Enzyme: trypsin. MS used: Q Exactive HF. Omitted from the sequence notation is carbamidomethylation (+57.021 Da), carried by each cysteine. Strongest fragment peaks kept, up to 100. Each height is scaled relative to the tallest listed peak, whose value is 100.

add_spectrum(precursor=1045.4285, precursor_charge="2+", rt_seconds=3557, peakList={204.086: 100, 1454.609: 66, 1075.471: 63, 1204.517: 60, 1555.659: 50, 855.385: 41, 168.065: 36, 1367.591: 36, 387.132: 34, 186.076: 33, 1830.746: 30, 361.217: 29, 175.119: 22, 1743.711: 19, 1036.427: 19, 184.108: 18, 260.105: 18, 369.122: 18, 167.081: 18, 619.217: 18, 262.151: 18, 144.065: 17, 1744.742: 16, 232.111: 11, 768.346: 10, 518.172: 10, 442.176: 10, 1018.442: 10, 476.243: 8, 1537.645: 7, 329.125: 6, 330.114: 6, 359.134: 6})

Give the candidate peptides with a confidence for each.
QMSGMTSYEGYSYEDVSR 0.99

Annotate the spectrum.
y12	1454.61
y9	1075.47
y10	1204.52
y13	1555.66
y7	855.39
y11	1367.59
b4-NH3	387.13
y16	1830.75
y3	361.22
y1	175.12
y15	1743.71
p-H2O++	1036.43
b2	260.11
b6-NH3	619.22
y2	262.15
a2	232.11
y6	768.35
b5-NH3	518.17
y8	1018.44
y4	476.24
y13-H2O	1537.65
b3-H2O	329.13
b3-NH3	330.11

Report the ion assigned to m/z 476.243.
The peak at m/z 476.243 is assigned to y4, which represents the last 4 residues (DVSR), charge 1+.